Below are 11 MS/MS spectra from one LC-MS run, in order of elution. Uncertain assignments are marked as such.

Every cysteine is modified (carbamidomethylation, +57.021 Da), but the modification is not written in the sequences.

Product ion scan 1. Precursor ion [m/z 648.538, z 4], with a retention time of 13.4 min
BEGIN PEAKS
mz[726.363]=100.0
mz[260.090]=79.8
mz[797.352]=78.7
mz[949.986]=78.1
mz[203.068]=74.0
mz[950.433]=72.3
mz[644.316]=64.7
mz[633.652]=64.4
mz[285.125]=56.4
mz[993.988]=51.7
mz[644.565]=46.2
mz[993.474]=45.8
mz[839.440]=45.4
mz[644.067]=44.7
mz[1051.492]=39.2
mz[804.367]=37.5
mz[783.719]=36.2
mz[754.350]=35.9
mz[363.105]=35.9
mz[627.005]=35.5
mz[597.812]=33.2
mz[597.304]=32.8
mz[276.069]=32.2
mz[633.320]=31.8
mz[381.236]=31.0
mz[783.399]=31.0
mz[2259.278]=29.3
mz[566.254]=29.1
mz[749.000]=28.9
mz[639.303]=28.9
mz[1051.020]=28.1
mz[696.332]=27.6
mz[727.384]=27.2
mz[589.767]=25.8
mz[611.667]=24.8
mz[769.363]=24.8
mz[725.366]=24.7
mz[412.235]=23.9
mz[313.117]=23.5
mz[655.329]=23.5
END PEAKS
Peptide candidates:
#1 SDGACDSPSSDKENSSQIAQDHQK - 90%
Interpreted peaks: 726.36 = y6, 260.09 = b3, 203.07 = b2, 993.47 = y18^2, 839.44 = y7, 754.35 = y20^3, 412.24 = y3, 313.12 = b4-H2O, 655.33 = y5

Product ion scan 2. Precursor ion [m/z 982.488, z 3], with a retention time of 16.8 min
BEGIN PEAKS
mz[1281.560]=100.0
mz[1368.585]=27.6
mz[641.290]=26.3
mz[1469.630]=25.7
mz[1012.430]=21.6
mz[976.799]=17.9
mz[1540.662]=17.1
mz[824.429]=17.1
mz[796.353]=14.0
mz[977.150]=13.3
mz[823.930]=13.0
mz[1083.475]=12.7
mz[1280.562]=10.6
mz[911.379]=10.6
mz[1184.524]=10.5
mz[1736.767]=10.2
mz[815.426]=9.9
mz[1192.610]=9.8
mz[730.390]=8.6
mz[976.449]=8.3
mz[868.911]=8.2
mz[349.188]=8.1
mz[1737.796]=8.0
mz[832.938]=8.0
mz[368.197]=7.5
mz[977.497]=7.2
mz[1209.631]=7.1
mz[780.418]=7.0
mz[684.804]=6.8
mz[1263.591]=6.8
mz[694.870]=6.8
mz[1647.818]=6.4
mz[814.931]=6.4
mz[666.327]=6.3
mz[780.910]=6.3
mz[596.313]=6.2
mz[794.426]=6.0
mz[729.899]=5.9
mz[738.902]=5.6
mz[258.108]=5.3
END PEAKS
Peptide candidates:
#1 QEKPAEKPAETPVATSPTATDSTSGDSSR - 90%
Interpreted peaks: 1281.56 = y13, 1368.59 = y14, 641.29 = y13^2, 1469.63 = y15, 1012.43 = y10, 976.80 = prec-NH3^3, 1540.66 = y16, 824.43 = b16-NH3^2, 796.35 = y8, 823.93 = b16-H2O^2, 1083.48 = y11, 911.38 = y9, 1184.52 = y12, 1736.77 = y18, 1192.61 = b11-NH3, 730.39 = b14-NH3^2, 976.45 = prec-H2O^3, 868.91 = y18^2, 349.19 = y3, 832.94 = b16^2, 368.20 = b3-H2O, 1209.63 = b11, 780.42 = b15-H2O^2, 684.80 = y14^2, 694.87 = b13-NH3^2, 1647.82 = b16-NH3, 666.33 = b6-NH3, 780.91 = b15-NH3^2, 596.31 = b11-H2O^2, 794.43 = b7-NH3, 729.90 = b14-H2O^2, 738.90 = b14^2, 258.11 = b2

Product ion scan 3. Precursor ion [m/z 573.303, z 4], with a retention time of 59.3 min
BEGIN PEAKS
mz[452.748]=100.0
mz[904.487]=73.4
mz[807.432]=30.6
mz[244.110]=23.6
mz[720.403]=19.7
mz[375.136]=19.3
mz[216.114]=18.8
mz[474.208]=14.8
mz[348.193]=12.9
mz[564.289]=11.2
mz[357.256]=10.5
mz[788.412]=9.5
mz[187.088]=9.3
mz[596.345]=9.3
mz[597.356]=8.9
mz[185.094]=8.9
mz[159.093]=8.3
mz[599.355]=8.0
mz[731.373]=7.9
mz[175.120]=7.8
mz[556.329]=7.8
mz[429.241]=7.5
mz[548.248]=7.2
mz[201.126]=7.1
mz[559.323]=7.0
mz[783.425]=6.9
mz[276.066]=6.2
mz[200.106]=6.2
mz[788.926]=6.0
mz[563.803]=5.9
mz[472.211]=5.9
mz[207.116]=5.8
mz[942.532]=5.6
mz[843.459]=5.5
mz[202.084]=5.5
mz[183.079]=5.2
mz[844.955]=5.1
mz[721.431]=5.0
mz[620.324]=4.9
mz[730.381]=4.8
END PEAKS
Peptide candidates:
#1 AQESWLNSNLQHVVVIHCR - 90%
Interpreted peaks: 788.41 = y13^2, 159.09 = imm W, 175.12 = y1, 783.43 = y6, 200.11 = b2, 472.21 = y3, 183.08 = b2-NH3, 844.96 = y14^2

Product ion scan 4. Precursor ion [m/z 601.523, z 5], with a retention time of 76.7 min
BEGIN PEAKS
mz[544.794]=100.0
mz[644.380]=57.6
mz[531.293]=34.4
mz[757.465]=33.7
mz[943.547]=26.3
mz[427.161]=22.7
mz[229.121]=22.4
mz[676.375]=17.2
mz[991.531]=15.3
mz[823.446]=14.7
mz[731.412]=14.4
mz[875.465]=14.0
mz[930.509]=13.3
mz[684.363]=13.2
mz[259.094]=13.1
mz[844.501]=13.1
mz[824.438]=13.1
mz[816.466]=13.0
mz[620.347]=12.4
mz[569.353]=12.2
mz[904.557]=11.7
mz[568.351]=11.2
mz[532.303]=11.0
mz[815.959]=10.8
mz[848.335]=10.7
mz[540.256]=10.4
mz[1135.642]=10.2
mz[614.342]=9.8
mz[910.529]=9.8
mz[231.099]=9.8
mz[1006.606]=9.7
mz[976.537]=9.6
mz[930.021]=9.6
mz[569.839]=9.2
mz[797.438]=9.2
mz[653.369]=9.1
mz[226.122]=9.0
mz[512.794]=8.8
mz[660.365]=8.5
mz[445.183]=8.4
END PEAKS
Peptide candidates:
#1 EQQEAFDVVVEVTEEHKPSAVAHVVVK - 60%
#2 none of these - 40%
Interpreted peaks: 816.47 = y15^2 isotope, 620.35 = y17^3, 815.96 = y15^2, 848.34 = b7, 1006.61 = y10, 930.02 = y17^2, 653.37 = y18^3

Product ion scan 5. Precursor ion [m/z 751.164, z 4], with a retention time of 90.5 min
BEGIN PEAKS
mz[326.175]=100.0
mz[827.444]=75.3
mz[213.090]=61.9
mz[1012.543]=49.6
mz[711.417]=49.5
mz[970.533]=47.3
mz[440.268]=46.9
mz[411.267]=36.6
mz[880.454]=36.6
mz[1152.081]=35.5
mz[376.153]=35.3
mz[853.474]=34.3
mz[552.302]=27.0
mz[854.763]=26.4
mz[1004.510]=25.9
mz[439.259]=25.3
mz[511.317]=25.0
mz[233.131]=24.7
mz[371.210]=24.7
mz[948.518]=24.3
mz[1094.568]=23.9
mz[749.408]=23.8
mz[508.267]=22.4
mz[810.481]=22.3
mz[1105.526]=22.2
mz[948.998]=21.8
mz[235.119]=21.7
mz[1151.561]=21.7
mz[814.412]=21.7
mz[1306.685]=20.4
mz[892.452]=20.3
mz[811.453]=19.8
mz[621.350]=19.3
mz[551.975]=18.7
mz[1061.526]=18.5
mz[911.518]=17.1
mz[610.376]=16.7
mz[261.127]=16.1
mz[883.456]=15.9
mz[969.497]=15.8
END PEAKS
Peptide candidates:
#1 GSEGKPSLTLPASAPGPEEALTTVTVAPAPR - 60%
#2 none of these - 40%
Interpreted peaks: 711.42 = y7, 970.53 = b10, 440.27 = y4, 853.47 = y17^2, 810.48 = y8, 610.38 = y6

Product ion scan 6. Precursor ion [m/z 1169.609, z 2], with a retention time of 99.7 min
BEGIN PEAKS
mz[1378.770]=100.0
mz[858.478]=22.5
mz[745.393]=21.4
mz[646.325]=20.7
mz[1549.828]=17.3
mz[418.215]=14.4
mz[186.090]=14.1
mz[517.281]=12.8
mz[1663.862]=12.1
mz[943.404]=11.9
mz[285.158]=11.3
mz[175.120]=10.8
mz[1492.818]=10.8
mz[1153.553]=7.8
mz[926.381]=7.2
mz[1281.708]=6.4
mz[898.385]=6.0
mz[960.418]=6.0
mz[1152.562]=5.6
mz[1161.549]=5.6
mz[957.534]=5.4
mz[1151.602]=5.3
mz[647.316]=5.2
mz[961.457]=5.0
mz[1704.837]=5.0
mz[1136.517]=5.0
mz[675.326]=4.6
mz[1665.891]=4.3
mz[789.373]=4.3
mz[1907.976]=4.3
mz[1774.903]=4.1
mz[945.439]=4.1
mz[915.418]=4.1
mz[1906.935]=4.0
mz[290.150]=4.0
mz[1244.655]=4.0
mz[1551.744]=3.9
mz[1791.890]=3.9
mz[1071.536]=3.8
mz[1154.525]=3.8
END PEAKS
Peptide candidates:
#1 GQVFDQNGNPLPNVIVEVQDR - 99%
Interpreted peaks: 1378.77 = y12, 858.48 = y7, 745.39 = y6, 646.33 = y5, 1549.83 = y14, 418.22 = y3, 186.09 = b2, 517.28 = y4, 1663.86 = y15, 943.40 = b9-NH3, 285.16 = b3, 175.12 = y1, 1492.82 = y13, 1153.55 = b11-NH3, 1281.71 = y11, 960.42 = b9, 1152.56 = b11-H2O, 957.53 = y8, 1151.60 = y10-NH3, 647.32 = a6, 675.33 = b6, 1774.90 = y16-NH3, 1906.94 = y17, 290.15 = y2

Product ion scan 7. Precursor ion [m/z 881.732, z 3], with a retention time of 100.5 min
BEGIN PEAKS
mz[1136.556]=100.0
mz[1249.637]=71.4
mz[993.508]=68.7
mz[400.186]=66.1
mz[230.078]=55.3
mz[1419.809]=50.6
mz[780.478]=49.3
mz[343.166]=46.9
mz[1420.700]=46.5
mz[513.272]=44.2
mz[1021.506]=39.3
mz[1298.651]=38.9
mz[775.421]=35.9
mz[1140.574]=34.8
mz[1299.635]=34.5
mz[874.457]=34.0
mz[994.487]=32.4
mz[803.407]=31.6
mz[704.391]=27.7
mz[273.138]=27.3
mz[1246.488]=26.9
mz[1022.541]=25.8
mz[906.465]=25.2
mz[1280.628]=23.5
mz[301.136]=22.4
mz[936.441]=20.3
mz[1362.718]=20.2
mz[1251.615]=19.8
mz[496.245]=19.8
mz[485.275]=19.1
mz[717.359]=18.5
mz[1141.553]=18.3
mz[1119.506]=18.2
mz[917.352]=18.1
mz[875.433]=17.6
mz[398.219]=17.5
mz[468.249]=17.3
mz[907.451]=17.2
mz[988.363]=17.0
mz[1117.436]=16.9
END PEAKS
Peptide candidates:
#1 NWDQEDEAEEVGTFSMASEEVLK - 90%
Interpreted peaks: 993.51 = y9, 1298.65 = y12, 775.42 = y7, 1140.57 = y10, 704.39 = y6, 273.14 = a2, 1246.49 = b10, 906.47 = y8, 1280.63 = y12-H2O, 301.14 = b2, 917.35 = b7, 988.36 = b8, 1117.44 = b9

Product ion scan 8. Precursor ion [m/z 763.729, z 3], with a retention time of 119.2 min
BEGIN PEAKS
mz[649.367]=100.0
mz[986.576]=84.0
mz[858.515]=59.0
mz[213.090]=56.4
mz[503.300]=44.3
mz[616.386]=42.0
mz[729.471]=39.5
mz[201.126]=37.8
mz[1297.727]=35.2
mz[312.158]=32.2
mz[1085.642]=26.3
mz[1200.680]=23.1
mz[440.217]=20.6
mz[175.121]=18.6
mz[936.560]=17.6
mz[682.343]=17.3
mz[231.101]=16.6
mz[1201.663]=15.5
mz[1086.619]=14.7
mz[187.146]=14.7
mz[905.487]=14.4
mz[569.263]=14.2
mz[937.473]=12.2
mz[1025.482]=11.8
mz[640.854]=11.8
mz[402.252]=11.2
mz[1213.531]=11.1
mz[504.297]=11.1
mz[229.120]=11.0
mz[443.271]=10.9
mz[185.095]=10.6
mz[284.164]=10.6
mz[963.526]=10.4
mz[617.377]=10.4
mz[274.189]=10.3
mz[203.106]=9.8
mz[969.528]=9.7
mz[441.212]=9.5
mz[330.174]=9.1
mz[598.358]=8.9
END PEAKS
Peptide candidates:
#1 LGDHLNSILLGMCEDVIYAR - 60%
#2 none of these - 40%
Interpreted peaks: 175.12 = y1, 1025.48 = y8, 1213.53 = y10, 504.30 = y4-H2O, 963.53 = b9

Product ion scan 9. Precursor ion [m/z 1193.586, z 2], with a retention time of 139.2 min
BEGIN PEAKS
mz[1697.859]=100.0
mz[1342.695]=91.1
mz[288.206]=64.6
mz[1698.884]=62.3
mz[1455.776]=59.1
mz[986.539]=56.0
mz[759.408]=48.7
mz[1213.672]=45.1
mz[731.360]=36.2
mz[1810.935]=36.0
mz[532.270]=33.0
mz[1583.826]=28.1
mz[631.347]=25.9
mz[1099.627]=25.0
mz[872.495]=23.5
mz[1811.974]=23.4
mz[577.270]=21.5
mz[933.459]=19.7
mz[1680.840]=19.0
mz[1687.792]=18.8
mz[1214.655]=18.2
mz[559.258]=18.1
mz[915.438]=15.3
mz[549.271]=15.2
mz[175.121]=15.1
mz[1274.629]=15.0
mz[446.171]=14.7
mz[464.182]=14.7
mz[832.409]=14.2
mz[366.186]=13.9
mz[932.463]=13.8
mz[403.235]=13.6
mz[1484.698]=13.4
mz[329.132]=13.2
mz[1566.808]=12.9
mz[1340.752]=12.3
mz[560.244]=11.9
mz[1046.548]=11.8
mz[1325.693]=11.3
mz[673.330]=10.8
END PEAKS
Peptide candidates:
#1 FFAFWGQDINNLTTPLECGR - 90%
Interpreted peaks: 731.36 = y6, 933.46 = y8, 915.44 = y8-H2O, 175.12 = y1, 1274.63 = y11, 832.41 = y7, 366.19 = b3, 1046.55 = y9

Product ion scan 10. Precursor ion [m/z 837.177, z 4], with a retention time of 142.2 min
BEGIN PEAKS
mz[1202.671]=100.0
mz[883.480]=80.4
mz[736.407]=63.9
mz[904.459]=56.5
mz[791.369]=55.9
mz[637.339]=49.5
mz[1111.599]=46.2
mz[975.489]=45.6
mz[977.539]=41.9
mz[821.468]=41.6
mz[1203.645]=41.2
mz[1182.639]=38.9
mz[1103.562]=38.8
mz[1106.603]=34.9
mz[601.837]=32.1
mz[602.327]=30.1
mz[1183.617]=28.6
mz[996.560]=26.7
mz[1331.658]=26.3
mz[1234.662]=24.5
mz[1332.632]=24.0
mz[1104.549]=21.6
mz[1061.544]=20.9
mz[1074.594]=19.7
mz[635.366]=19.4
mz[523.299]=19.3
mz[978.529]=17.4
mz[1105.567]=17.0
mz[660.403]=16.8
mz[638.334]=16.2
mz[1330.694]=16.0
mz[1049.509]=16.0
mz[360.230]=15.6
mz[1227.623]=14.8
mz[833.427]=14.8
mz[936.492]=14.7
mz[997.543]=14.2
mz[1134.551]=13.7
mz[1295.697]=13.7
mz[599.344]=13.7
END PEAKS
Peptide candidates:
#1 KSEMESVLAQLDNYGQQELADLFVNYNVK - 90%
Interpreted peaks: 883.48 = y7, 736.41 = y6, 904.46 = b8, 791.37 = b7, 637.34 = y5, 1111.60 = y9, 975.49 = b9, 1182.64 = y10, 1103.56 = b10, 996.56 = y8, 1331.66 = b12, 523.30 = y4, 360.23 = y3, 1295.70 = y11

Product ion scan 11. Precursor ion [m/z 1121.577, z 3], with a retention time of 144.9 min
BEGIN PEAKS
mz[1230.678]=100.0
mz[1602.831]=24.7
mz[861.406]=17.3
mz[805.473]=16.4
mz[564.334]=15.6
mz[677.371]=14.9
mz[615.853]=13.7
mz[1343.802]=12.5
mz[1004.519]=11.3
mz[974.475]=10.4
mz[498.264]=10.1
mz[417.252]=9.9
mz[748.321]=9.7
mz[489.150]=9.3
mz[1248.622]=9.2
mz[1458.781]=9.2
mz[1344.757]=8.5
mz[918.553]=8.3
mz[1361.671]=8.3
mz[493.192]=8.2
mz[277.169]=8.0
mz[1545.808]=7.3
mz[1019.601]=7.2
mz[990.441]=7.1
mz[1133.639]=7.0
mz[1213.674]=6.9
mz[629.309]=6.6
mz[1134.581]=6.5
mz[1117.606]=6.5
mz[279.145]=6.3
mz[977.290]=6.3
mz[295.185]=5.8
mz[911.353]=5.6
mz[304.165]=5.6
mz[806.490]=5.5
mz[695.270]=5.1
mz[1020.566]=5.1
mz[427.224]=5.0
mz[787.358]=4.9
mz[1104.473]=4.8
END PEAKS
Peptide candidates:
#1 AISCMGQIICNLGDNLGSDLPNTLQIFLER - 90%
Interpreted peaks: 1230.68 = y10, 861.41 = b8, 805.47 = y6, 615.85 = y10^2, 1343.80 = y11, 974.48 = b9, 417.25 = y3, 748.32 = b7, 1458.78 = y12, 918.55 = y7, 1361.67 = b12, 1019.60 = y8, 1133.64 = y9, 1213.67 = y10-NH3, 304.17 = y2

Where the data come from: Species sampled: Homo sapiens. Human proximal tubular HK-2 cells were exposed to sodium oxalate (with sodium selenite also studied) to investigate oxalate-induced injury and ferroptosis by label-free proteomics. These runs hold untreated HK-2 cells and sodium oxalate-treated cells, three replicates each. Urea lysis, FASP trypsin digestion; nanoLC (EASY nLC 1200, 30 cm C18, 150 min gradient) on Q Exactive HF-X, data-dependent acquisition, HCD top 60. The sample: strain: HK-2; material: cells; treatment: sodium oxalate. Digestion protease: trypsin. Ion dissociation was performed by HCD.